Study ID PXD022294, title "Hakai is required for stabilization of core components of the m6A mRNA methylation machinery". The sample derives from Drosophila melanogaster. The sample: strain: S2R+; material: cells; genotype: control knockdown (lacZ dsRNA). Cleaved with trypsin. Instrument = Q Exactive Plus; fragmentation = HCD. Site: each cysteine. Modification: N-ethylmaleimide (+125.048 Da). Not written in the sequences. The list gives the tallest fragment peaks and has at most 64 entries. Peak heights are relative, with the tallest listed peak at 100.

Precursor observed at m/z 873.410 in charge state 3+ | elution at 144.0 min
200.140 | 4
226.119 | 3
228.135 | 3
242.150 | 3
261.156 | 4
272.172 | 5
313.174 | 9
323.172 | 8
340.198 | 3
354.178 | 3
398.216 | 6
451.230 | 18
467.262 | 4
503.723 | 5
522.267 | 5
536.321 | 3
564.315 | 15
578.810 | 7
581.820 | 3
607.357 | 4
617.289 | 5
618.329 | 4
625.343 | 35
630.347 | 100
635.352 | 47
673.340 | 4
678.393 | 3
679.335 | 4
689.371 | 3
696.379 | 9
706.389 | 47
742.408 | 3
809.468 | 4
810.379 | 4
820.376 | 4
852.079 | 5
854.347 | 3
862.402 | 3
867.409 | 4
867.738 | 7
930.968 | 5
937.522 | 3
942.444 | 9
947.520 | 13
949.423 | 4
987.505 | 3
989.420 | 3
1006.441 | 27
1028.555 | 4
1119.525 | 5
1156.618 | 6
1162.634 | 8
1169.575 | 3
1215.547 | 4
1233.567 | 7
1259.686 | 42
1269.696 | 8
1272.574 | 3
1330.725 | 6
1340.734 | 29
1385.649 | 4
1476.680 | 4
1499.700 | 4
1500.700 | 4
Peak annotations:
ion	m/z
y8	1006.441
y8-CH4SO	942.444
y10	1233.567
precursor-NH3+++	867.738
y3	398.216
y8++	503.723
precursor-CH4SO+++	852.079
y10++	617.289
y16++	930.968
y9	1119.525
y2	261.156
y6	820.376
b11	1215.547
b13	1385.649
y13-H2O	1500.700
precursor-H2O+++	867.409
y7	949.423
b14	1499.700
y14++	810.379
y5	673.340
b8-NH3	854.347
b12	1272.574
y8-NH3	989.420
y17++	987.505
y10-CH4SO	1169.575
Potential peptides:
1) GNDDDQLLKTDGINIGEM(ox)FQHNK [99%]
Chemical formula: C109H172N32O41S | Monoisotopic mass: 2617.2078 Da | Cleavages seen: 13 of 22 | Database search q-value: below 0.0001 | Source protein: DNA-directed RNA polymerase I subunit RPA1 (RpI1, P91875) | Location: 1493-1515 | Neutral mass: 2617.208 Da